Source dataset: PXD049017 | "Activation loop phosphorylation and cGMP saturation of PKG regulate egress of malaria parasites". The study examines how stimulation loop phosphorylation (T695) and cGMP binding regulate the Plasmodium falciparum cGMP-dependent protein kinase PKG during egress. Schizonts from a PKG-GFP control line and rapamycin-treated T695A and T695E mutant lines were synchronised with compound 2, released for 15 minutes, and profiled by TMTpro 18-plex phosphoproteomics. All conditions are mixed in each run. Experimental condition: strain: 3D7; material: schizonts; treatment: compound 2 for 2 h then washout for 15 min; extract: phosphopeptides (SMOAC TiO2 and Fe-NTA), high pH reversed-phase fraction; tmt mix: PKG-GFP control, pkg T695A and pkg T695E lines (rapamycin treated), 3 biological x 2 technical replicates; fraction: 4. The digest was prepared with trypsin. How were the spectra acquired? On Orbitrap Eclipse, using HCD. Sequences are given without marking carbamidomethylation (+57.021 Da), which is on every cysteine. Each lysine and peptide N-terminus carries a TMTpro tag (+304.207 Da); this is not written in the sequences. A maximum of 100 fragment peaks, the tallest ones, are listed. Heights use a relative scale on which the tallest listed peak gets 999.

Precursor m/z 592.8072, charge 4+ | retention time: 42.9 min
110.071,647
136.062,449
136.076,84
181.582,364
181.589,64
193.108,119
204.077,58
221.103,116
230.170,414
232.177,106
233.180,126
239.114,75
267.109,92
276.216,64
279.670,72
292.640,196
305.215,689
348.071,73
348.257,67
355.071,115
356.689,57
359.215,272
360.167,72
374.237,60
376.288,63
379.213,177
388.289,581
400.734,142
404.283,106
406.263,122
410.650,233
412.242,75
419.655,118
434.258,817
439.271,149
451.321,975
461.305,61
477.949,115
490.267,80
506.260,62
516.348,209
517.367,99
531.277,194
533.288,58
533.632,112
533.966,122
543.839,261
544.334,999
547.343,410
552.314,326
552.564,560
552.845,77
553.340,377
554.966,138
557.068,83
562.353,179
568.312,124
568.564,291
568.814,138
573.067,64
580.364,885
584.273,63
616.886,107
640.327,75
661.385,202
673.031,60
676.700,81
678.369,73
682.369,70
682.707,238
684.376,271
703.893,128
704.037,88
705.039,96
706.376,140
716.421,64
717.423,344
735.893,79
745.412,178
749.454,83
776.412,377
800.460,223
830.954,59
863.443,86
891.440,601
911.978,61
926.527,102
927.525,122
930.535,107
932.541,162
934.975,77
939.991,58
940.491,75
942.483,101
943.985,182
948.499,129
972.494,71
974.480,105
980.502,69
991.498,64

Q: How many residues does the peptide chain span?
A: Peptide length = 11 residues.

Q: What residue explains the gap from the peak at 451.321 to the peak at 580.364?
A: The gap equals 129.043 and corresponds to glutamate (E), which has a residue mass of 129.043.

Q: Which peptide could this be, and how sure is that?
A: EINDDM(+15.99)KT(+79.97)HEK
Confidence in the match: firm, 99%

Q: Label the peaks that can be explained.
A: 451.321 (y1); 580.364 (y2); 717.423 (y3); 359.215 (y3++); 434.258 (b1); 547.343 (b2); 661.385 (b3); 776.412 (b4); 891.440 (b5); 735.893 (b7++); 562.353 (y2-H2O); 800.460 (y4-H3PO4); 400.734 (y4-H3PO4++); 616.886 (y5-H3PO4++); 974.480 (b6-CH4SO); 406.263 (a1); 863.443 (a5); 568.312 (parent-H3PO4++++); 110.071 (H immonium); 305.215 (intact tag); 568.564 (parent-H3PO4++++ iso1); 568.814 (parent-H3PO4++++ iso2)